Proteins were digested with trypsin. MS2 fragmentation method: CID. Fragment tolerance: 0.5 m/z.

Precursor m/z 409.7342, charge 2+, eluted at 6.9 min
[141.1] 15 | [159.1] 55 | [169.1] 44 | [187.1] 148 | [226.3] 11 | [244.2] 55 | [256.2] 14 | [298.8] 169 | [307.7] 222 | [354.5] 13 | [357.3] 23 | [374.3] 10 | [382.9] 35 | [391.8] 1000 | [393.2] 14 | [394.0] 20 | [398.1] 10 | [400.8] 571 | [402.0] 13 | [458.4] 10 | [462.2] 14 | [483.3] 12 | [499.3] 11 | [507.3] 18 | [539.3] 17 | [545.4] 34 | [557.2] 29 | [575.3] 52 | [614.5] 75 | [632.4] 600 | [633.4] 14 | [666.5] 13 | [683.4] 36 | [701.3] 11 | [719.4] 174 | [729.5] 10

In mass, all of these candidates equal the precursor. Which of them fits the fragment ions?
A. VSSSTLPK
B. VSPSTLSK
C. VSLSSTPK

Select A (VSSSTLPK). Matched b and y ions per candidate: 9 for A, 3 for B and 5 for C.

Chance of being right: 99%
Peak annotations: 244.2 (y2); 357.3 (y3); 545.4 (y5); 632.4 (y6); 719.4 (y7); 187.1 (b2); 575.3 (b6); 614.5 (y6-H2O); 307.7 (y6-H2O 2+); 169.1 (b2-H2O); 557.2 (b6-H2O); 159.1 (a2); 400.8 (prec-H2O 2+); 633.4 (y6 13C)